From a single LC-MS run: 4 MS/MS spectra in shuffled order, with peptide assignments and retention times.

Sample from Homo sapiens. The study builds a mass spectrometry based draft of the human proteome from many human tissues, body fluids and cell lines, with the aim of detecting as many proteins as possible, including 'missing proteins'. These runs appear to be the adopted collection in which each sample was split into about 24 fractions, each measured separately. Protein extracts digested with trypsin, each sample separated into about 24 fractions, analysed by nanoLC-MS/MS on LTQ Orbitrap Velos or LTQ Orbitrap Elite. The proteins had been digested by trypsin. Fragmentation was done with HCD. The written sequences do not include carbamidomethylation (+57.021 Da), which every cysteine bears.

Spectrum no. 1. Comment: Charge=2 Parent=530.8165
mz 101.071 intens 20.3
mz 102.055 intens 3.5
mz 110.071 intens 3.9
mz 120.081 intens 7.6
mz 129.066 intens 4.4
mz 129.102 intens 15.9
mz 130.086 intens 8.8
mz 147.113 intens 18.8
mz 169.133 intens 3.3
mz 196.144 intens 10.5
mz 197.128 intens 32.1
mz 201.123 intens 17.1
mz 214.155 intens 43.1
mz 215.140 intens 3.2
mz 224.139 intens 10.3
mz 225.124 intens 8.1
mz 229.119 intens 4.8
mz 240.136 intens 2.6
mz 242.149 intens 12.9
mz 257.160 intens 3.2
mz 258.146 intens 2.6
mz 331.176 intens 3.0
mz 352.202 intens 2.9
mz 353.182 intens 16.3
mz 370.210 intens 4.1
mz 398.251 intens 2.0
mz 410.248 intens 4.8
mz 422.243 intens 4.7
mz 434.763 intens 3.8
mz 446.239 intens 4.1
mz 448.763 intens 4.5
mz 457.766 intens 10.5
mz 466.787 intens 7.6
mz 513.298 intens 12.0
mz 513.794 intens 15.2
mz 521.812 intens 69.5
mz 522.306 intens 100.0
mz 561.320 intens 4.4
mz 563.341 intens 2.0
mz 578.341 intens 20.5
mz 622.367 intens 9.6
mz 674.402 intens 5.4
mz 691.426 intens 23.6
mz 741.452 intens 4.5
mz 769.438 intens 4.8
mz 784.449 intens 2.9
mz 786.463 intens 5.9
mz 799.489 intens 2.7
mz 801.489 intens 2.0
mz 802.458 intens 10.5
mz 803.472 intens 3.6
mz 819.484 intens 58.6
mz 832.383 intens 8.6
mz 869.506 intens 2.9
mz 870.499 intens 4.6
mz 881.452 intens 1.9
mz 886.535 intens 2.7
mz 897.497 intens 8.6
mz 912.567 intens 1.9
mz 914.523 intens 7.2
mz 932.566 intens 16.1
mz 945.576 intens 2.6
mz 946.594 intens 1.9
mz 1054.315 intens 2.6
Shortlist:
  QLQIRFQK (prob. 99%)
What each peak is: 522.31 parent-NH3++; 521.81 parent-H2O++; 819.48 y(6); 214.16 a(2); 691.43 y(5); 578.34 y(4); 101.07 a(1); 147.11 y(1); 353.18 b(3)-NH3; 932.57 y(7); 129.10 y(1)-H2O; 242.15 b(2); 457.77 b(7)++; 802.46 y(6)-NH3; 224.14 b(2)-H2O; 622.37 b(5)-NH3; 130.09 y(1)-NH3; 897.50 b(7)-NH3; 225.12 b(2)-NH3; 120.08 imm(F); 466.79 y(7)++; 914.52 b(7); 786.46 b(6); 674.40 y(5)-NH3; 769.44 b(6)-NH3; 410.25 y(6)++; 422.24 y(3); 448.76 b(7)-H2O++; 561.32 y(4)-NH3; 370.21 b(3); 257.16 y(2)-H2O; 352.20 b(3)-H2O; 258.15 y(2)-NH3; 398.25 int QIR
RT: 30.1 min

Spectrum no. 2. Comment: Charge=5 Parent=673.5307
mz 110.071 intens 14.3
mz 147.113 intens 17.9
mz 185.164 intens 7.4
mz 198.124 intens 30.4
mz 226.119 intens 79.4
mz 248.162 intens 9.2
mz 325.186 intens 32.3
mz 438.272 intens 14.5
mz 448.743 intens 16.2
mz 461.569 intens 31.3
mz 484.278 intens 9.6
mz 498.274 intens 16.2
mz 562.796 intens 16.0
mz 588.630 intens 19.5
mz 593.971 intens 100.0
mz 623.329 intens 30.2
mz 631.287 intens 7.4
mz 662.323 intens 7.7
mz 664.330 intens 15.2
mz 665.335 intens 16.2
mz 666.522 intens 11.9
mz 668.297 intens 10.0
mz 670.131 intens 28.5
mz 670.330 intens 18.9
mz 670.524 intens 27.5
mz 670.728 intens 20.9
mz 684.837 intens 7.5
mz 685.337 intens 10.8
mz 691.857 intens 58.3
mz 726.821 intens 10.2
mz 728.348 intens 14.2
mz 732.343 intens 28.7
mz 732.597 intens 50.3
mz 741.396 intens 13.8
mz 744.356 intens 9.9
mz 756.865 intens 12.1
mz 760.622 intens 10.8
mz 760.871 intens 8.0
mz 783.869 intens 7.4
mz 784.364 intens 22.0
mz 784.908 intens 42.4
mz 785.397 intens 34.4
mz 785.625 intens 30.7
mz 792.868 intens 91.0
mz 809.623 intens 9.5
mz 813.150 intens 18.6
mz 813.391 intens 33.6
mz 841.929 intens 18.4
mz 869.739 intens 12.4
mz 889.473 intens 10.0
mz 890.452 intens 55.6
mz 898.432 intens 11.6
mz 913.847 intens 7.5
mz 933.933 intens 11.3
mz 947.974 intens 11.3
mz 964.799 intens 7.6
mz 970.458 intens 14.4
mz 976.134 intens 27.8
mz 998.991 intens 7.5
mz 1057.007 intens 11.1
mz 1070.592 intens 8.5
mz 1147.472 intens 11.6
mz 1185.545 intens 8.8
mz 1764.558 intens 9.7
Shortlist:
  PQVLPHSHVEEDTDPNSVHSIPRSSPEGSTK (prob. 99%)
What each peak is: 593.97 y(17)+++; 792.87 b(14)++; 226.12 b(2); 691.86 y(13)++; 890.45 y(17)++; 784.91 y(15)++; 325.19 b(3); 461.57 y(13)+++; 198.12 a(2); 623.33 y(12)++; 670.13 parent-NH3^5; 976.13 y(27)+++; 784.36 b(14)-NH3++; 670.33 parent-NH3^5 iso1; 841.93 y(16)++; 147.11 y(1); 498.27 b(9)++; 448.74 b(8)++; 562.80 b(10)++; 438.27 b(4); 110.07 imm(H); 741.40 y(14)++; 898.43 b(16)++; 947.97 y(18)++; 685.34 b(12)++ iso1; 248.16 y(2); 684.84 b(12)++; 783.87 b(14)-H2O++
RT: 25.0 min

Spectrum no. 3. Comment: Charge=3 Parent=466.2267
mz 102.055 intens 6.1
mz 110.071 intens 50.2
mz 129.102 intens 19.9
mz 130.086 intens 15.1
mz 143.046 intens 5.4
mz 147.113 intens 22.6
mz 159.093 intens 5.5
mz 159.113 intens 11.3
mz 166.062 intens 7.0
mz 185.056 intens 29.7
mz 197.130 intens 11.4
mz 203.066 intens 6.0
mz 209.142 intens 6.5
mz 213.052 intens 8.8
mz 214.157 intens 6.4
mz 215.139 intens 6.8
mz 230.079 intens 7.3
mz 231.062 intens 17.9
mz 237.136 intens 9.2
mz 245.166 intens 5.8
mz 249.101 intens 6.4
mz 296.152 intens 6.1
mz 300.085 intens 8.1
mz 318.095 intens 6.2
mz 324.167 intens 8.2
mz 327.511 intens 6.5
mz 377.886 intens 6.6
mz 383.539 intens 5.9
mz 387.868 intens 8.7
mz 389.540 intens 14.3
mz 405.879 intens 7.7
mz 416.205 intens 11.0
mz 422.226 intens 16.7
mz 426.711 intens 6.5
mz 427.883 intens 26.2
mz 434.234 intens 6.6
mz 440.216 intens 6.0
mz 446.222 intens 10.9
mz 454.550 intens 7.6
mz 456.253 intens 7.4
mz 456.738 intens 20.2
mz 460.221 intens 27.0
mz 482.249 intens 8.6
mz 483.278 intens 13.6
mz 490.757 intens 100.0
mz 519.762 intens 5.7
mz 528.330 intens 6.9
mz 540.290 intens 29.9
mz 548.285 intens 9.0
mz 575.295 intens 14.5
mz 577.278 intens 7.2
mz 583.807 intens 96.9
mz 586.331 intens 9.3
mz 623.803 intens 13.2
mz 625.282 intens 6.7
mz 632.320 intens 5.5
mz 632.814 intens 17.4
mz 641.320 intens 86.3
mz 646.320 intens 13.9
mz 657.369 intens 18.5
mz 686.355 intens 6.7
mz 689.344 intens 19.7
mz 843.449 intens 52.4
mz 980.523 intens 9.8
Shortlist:
  DN[Deamidated]SVHWERPQK (prob. 99%)
What each peak is: 490.76 y(7)++; 583.81 y(9)++; 641.32 y(10)++; 843.45 y(6); 110.07 imm(H); 540.29 y(8)++; 460.22 parent-H2O+++; 427.88 y(10)+++; 147.11 y(1); 129.10 y(1)-H2O; 657.37 y(5); 231.06 b(2); 632.81 y(10)-NH3++; 422.23 y(6)++; 130.09 y(1)-NH3; 575.30 y(9)-NH3++; 389.54 y(9)+++; 237.14 int VH; 213.05 b(2)-H2O; 482.25 y(7)-NH3++; 324.17 int SVH; 300.09 b(3)-H2O; 528.33 y(4); 209.14 int VH-CO; 318.10 b(3); 102.06 imm(E); 203.07 a(2); 159.09 imm(W); 632.32 y(10)-H2O++
RT: 19.3 min

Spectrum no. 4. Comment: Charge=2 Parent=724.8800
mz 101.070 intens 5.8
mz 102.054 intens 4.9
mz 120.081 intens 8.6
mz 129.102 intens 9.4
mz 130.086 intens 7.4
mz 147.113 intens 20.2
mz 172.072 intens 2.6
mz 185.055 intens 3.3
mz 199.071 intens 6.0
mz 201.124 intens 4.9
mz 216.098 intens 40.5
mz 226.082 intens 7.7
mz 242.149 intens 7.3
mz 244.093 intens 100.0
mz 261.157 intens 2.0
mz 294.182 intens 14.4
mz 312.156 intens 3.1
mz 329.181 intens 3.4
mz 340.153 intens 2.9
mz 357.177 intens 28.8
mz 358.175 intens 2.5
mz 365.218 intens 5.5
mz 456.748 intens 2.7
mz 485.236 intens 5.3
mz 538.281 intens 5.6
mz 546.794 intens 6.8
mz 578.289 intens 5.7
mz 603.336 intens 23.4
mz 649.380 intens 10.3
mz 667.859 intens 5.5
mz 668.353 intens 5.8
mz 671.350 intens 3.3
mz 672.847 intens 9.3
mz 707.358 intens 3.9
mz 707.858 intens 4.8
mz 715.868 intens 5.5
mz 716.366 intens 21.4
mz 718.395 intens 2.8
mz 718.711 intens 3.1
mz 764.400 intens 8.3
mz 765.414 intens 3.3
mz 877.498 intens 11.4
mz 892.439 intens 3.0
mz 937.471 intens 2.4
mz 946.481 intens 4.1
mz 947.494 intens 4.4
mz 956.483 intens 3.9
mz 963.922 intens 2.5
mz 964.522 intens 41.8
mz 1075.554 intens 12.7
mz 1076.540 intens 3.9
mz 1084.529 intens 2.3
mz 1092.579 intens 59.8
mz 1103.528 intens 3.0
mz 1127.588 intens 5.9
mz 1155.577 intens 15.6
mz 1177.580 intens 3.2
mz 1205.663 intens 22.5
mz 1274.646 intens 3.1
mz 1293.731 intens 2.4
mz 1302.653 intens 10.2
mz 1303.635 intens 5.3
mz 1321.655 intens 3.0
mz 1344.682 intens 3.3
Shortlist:
  NEIQSIDRQAFK (prob. 99%)
What each peak is: 244.09 b(2); 1092.58 y(9); 964.52 y(8); 216.10 a(2); 357.18 b(3); 603.34 y(10)++; 1205.66 y(10); 716.37 parent-NH3++; 147.11 y(1); 1155.58 b(10); 294.18 y(2); 1075.55 y(9)-NH3; 877.50 y(7); 649.38 y(5); 1302.65 b(11); 129.10 y(1)-H2O; 120.08 imm(F); 764.40 y(6); 226.08 b(2)-H2O; 130.09 y(1)-NH3; 242.15 int IQ; 546.79 y(9)++; 1127.59 a(10); 101.07 imm(Q); 578.29 b(10)++; 538.28 y(9)-NH3++; 667.86 y(11)++; 715.87 parent-H2O++; 365.22 y(3); 485.24 b(4); 102.05 imm(E); 201.12 int SI; 947.49 y(8)-NH3; 956.48 b(8); 329.18 a(3); 1274.65 a(11); 340.15 b(3)-NH3; 1084.53 b(9)
RT: 30.2 min